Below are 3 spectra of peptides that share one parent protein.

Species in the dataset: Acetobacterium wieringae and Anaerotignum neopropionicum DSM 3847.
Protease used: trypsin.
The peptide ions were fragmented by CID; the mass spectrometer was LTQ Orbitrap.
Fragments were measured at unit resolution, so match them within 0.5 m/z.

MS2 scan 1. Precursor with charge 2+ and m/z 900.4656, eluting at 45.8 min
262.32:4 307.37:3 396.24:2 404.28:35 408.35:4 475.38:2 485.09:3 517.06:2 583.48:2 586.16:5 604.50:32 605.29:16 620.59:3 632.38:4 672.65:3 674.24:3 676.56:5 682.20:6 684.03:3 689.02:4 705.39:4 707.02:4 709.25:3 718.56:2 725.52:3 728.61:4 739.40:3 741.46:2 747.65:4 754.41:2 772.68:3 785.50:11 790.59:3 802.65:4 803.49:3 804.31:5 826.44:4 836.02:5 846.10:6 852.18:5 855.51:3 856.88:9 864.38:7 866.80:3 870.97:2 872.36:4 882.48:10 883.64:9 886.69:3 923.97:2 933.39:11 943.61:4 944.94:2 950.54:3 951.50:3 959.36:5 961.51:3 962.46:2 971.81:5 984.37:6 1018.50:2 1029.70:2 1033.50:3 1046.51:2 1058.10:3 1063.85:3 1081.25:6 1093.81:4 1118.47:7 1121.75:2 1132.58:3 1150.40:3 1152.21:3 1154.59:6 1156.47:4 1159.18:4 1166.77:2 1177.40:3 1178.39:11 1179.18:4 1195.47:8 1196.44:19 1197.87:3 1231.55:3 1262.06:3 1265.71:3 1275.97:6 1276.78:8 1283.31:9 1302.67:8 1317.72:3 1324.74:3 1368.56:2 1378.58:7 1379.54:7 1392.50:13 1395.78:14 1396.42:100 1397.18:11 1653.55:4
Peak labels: y3 (404.28); y4 (517.06); y5 (632.38); b7 (682.20); b8 (739.40); y10 (1118.47); b12-H2O (1150.40); y11 (1231.55); b13 (1283.31); y12 (1302.67); b14-H2O (1378.58); b14 (1396.42)
Assignment: DGIIVAIGNDLSDIPC[+57.0215]K - firm, 99%

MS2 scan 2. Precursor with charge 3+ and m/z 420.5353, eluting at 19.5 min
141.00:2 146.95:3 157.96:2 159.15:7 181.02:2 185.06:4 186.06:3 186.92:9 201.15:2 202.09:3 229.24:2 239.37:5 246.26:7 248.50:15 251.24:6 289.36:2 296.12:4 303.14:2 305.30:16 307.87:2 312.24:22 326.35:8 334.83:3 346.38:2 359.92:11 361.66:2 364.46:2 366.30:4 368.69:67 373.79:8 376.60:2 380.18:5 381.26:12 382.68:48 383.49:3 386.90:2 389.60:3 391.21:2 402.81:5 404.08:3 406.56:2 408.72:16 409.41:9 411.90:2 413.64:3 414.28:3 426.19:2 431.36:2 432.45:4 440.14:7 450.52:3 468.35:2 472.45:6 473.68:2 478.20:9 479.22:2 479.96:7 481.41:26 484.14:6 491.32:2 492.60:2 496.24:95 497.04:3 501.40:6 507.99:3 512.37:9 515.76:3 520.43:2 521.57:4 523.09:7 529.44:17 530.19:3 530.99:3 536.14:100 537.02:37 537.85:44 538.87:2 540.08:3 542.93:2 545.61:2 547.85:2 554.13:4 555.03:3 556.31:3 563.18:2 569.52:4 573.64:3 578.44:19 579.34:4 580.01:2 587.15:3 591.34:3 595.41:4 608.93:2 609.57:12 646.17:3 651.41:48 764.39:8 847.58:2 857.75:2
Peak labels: y5++ (305.30); b6++ (326.35); b7-H2O++ (373.79); y3 (381.26); b7++ or y10+++ (382.68); b4 (409.41); y4-H2O (478.20); y4 (496.24); y4 13C (497.04); y5 (609.57); b6 (651.41); b7 (764.39)
Assignment: DVHGELLDSM[+15.9949]K - firm, 99%

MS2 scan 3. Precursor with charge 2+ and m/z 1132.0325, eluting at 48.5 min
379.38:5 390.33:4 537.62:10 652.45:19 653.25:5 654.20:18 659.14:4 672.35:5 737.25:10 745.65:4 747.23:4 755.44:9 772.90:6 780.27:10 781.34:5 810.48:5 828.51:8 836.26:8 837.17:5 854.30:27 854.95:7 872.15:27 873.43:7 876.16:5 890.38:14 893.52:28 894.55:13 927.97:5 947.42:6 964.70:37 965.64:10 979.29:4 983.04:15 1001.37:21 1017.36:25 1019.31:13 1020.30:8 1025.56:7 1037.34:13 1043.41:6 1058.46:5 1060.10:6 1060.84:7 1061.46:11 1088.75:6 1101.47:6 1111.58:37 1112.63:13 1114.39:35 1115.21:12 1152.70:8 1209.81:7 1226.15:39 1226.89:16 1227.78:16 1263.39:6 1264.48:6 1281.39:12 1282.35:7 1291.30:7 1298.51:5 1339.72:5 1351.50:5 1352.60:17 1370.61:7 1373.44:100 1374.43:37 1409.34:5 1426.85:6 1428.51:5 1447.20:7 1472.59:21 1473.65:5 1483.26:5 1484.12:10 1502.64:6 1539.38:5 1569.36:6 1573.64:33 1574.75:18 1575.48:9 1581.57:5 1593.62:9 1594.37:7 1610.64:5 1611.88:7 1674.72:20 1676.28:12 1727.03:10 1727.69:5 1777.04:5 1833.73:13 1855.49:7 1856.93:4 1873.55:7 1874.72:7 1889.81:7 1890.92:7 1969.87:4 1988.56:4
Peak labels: y3 (390.33); y5 (652.45); y5 13C (653.25); b8-H2O (672.35); y12++ (737.25); y6 (780.27); y6 13C (781.34); b10-H2O (872.15); b10 (890.38); y7 (893.52); y7 13C (894.55); y8-NH3 (947.42); y8 (964.70); y8 13C (965.64); b11-H2O (1019.31); b11-H2O 13C (1020.30); y18++ (1025.56); b11 (1037.34); y19++ (1061.46); y9 (1111.58); y9 13C (1112.63); y10 (1226.15); b13-H2O (1281.39); b13-H2O 13C (1282.35); b14-H2O (1352.60); b14 (1370.61); y11 (1373.44); y11 13C (1374.43); y12 (1472.59); y12 13C (1473.65); y13 (1573.64); y13 13C (1574.75); b16-H2O (1593.62); b16 (1611.88); y14 (1674.72); y17 (1889.81); y17 13C (1890.92); b19-H2O (1969.87)
Assignment: AAAC[+57.0215]GGTTTVFDFALQDFNEK - good, 90%

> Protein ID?
D-hydantoinase (hyuA, A0A136WDC0, Anaerotignum neopropionicum).

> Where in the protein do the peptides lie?
DGIIVAIGNDLSDIPCK (25-41), AAACGGTTTVFDFALQDFNEK (81-101), DVHGELLDSMK (129-139).

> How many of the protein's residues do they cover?
Of 452 residues, they cover 49 (11%).